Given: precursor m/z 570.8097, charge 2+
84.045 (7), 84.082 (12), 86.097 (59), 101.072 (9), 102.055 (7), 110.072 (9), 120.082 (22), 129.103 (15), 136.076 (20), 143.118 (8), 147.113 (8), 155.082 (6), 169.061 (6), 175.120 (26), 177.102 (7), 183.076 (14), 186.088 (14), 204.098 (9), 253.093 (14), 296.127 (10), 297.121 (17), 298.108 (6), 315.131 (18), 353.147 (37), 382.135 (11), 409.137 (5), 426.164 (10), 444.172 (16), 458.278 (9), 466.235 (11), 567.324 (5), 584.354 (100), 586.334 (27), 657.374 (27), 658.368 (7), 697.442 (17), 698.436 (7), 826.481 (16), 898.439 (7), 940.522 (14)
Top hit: [Formyl]-TGQEIPVNVR (35%); else anything else (65%)
Ions assigned: 84.045: immonium E-H2O, 86.097: immonium L/I, 101.072: immonium Q, 102.055: a1, 169.061: b2-H2O, 175.120: y1, 186.088: int. GQ, 297.121: b3-H2O, 298.108: b3-NH3, 315.131: b3, 426.164: b4-H2O, 444.172: b4, 567.324: y5-NH3, 584.354: y5, 697.442: y6, 826.481: y7

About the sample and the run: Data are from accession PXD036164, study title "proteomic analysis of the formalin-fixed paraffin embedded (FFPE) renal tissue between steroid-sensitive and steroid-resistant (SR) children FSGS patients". The analysed material came from Homo sapiens. Sample details: material: kidney biopsy, formalin-fixed paraffin-embedded; clinical group: focal segmental glomerulosclerosis (children). Protease for the digest: trypsin. Fragmentation by HCD; spectra measured on Q Exactive HF.